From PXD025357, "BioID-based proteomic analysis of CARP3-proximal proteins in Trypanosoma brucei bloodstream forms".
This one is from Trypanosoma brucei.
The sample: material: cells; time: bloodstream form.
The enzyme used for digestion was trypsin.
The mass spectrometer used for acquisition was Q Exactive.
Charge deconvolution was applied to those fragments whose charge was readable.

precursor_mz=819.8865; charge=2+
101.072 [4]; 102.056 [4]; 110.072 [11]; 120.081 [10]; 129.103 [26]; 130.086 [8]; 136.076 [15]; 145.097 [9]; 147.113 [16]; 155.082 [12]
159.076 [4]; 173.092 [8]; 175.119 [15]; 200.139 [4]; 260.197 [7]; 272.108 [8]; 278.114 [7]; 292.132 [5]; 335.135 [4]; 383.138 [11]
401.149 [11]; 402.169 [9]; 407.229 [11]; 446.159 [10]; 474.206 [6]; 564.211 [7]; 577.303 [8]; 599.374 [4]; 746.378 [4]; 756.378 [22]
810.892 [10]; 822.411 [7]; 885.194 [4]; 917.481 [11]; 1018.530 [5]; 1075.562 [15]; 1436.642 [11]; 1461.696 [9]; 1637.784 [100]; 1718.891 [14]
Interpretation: C(pyrocam)KEYGTGSSSPELLK (leaning)
Fragment assignments:
101.072 [4] = ?; 102.056 [4] = Imm-E; 110.072 [11] = ?; 120.081 [10] = ?; 129.103 [26] = y1-H2O; 130.086 [8] = y1-NH3; 136.076 [15] = Imm-Y; 145.097 [9] = ?; 147.113 [16] = y1; 155.082 [12] = ?
159.076 [4] = ?; 173.092 [8] = ?; 175.119 [15] = ?; 200.139 [4] = ?; 260.197 [7] = y2; 272.108 [8] = b2; 278.114 [7] = ?; 292.132 [5] = ?; 335.135 [4] = ?; 383.138 [11] = b3-H2O
401.149 [11] = b3; 402.169 [9] = ?; 407.229 [11] = ?; 446.159 [10] = ?; 474.206 [6] = ?; 564.211 [7] = b4; 577.303 [8] = ?; 599.374 [4] = y5; 746.378 [4] = ?; 756.378 [22] = ?
810.892 [10] = p-H2O^2+; 822.411 [7] = ?; 885.194 [4] = ?; 917.481 [11] = y9; 1018.530 [5] = y10; 1075.562 [15] = y11; 1436.642 [11] = ?; 1461.696 [9] = ?; 1637.784 [100] = ?; 1718.891 [14] = ?